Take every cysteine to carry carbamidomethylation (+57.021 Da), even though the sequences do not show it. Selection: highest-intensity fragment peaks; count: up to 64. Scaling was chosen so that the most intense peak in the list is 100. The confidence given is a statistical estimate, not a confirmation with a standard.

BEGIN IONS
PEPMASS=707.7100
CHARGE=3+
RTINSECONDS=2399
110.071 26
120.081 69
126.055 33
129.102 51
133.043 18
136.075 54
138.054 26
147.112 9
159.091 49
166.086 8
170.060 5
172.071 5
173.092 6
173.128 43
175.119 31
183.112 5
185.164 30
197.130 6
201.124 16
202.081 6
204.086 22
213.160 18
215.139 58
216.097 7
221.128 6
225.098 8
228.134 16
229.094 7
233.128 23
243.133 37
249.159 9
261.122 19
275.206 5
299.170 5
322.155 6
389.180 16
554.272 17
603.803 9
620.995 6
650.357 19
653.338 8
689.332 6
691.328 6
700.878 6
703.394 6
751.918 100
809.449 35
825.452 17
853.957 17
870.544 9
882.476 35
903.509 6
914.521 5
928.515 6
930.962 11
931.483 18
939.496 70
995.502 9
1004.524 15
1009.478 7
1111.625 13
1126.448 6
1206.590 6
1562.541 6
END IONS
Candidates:
- LENGGFPYEKDLIEAIRR at M+1 (90%)
Modifications: none | Molecular formula: C95H150N26O29 | Explained intensity: 46% | Order not fixed by the main ion series: L1-E2, Y8-D11, L12-R17
Identified fragments: 751.918: y12^2, 939.496: y16^2, 120.081: imm(F), 215.139: a2, 136.075: imm(Y), 243.133: b2, 882.476: y15^2, 175.119: y1, 233.128: PY-CO internal, 261.122: PY internal, 825.452: y13^2, 853.957: y14^2, 995.502: y17-NH3^2, 870.544: y7, 229.094: NGG internal, 703.394: y11^2, 172.071: NG internal

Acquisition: The origin of the sample is Homo sapiens. The sample: material: urine; clinical group: healthy; extract: protein fraction (ultrafiltration retentate, digested); fraction: fraction 7-9; method: LC-MS/MS, Q Exactive. Ions fragmented via HCD.